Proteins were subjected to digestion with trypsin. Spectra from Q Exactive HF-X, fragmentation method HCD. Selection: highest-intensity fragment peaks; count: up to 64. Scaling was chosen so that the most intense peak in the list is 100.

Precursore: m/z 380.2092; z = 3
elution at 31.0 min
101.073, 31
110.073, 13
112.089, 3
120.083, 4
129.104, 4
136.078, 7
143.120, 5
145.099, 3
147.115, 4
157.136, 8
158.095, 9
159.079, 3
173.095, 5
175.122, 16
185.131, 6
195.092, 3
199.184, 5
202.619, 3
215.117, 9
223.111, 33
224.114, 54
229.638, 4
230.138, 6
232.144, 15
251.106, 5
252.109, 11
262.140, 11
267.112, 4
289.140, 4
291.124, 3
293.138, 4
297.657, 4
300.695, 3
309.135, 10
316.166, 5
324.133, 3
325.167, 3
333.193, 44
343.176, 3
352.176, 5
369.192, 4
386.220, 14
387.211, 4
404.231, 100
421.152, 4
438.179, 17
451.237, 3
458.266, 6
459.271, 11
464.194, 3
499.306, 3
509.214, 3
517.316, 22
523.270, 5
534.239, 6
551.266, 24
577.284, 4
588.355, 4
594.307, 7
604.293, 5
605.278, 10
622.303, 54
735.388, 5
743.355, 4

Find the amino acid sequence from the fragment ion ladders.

The precursor m/z of 380.2092 at charge 3+ translates to a neutral mass of 1137.606 Da.

y series read C-terminus first; origin at water plus a proton (19.018):
y1 175.122: +156.104 = R
y2 232.144: +57.022 = G
y3 333.193: +101.049 = T
y4 404.231: +71.038 = A
y5 517.316: +113.085 = L/I
y6 588.355: +71.039 = A
End of the y ladder to MH+: 550.26 = a gap that this step does not resolve

The b ladder begins at 1.007 (a proton) and is read from the N-terminus:
b? 309.135: +308.128 = a gap that this step does not resolve
b? 438.179: +129.044 = E
b? 551.266: +113.087 = L/I
b? 622.303: +71.037 = A
b? 735.388: +113.085 = L/I

Result: <gap 308.128>ELALATGR, incomplete where a mass is shown. L stands for leucine or isoleucine, which have the same mass.

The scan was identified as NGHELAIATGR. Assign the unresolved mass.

- NGH: calculated 308.123, observed 308.128
The whole peptide comes to 1137.589 Da, against 1137.606 measured.

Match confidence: 0.99
Fragment ions:
* 110.073 = Imm-H
* 112.089 = Imm-R-NH3
* 145.099 = int(AT-CO)
* 157.136 = int(LA-CO)
* 158.095 = y1-NH3
* 159.079 = int(TG)
* 173.095 = int(AT)
* 175.122 = y1
* 185.131 = int(LA)
* 195.092 = int(GH)
* 202.619 = y4²⁺
* 215.117 = y2-NH3
* 232.144 = y2
* 267.112 = int(HE)
* 291.124 = b3-H2O
* 309.135 = b3
* 316.166 = y3-NH3
* 324.133 = int(GHE)
* 333.193 = y3
* 386.220 = y4-H2O
* 404.231 = y4
* 421.152 = b4-NH3
* 438.179 = b4
* 451.237 = int(HELA)
* 499.306 = y5-H2O
* 517.316 = y5
* 523.270 = a5
* 534.239 = b5-NH3
* 551.266 = b5
* 588.355 = y6
* 594.307 = a6
* 604.293 = b6-H2O
* 605.278 = b6-NH3
* 622.303 = b6
* 735.388 = b7